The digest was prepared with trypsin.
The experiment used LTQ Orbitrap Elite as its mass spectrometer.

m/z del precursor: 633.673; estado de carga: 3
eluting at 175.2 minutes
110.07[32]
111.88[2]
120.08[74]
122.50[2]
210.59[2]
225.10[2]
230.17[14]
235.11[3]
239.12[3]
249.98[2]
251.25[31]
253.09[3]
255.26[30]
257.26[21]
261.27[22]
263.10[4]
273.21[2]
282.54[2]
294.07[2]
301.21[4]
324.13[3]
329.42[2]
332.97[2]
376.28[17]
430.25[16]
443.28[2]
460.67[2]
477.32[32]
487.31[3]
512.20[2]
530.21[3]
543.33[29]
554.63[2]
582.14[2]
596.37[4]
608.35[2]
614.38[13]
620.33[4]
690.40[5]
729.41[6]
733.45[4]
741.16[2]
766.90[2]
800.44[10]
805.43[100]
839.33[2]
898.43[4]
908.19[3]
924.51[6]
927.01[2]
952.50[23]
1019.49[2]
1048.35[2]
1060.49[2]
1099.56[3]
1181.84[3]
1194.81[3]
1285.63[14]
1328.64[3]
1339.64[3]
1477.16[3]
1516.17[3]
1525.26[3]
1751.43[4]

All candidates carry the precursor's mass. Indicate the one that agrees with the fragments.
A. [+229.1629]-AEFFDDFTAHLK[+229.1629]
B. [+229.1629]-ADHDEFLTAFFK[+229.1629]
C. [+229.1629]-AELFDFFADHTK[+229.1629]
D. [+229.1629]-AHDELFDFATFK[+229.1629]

Candidate C.

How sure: 0.99
Annotation:
110.07,immonium H
120.08,immonium F
225.10,internal DH-CO
230.17,cleaved tag
235.11,internal FD-CO
239.12,internal HT
253.09,internal DH
263.10,internal FD
273.21,a1
301.21,b1
324.13,internal ADH
376.28,y1
430.25,b2
477.32,y2
543.33,b3
596.37,y3-H2O
614.38,y3
690.40,b4
729.41,y4
800.44,y5
805.43,b5
924.51,a6
952.50,b6
1099.56,b7
1285.63,b9